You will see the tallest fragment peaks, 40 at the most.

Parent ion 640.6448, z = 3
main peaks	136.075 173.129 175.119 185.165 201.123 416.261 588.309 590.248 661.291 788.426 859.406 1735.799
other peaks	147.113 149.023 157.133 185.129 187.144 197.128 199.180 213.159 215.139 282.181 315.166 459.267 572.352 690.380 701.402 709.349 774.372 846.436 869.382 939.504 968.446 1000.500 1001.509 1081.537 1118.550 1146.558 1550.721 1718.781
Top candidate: ALNAFREESQLAGENDR - good
Molecular formula: C79H126N26O30; Error: -0.4 ppm; Share of listed intensity explained: 28%; Cleavages seen: 6 of 16; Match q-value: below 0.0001; Order not fixed by the main ion series: A1-L2, N3-A4, F5-Q10, G13-D16
Annotated peaks:
y1	175.119
y5	590.248
y6	661.291
y7	774.372
y13	1550.721
y15	1735.799
b2	185.129
b10	1146.558
y15-NH3	1718.781
y15-H2O(2+)	859.406
a2	157.133

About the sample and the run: Species of origin: Schistosoma mansoni. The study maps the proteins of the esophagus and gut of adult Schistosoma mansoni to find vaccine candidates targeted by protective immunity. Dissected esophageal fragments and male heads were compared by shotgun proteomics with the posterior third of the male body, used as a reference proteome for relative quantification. Peptides were produced with trypsin as the protease.